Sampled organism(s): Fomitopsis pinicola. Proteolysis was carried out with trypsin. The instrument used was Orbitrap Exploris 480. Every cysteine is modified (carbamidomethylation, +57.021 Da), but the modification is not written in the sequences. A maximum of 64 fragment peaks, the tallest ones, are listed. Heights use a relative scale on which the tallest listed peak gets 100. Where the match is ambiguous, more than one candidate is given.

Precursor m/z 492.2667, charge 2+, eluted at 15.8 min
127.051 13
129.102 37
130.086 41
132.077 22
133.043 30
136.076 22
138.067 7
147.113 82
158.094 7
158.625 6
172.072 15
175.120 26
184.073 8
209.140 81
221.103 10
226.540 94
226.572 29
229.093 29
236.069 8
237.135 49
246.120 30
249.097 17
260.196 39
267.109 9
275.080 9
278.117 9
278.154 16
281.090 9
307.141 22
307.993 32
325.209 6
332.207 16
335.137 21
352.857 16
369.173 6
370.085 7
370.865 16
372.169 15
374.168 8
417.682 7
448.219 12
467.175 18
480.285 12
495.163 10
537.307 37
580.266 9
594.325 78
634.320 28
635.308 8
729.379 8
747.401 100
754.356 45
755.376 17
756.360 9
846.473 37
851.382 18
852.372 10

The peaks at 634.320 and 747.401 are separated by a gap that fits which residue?
The spacing comes out at 113.081. That corresponds to leucine or isoleucine (L/I), residue mass 113.084.

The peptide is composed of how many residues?
9 residues in total.

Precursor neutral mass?
982.519 Da = 2 × (m/z − 1.00728).

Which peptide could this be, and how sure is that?
HVLSVGSER (99%)

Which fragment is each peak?
  175.120 y1
  448.219 y4
  634.320 y6
  747.401 y7
  846.473 y8
  237.135 b2
  158.094 y1-NH3
  374.168 y3-NH3
  332.207 b3-H2O
  209.140 a2
Probably co-isolated: GGNCGGGYIK/2 at m/z 491.72, with y1 147.113, b3 229.093, y2 260.196, y4 480.285, y5 537.307, y6 594.325, y7 754.356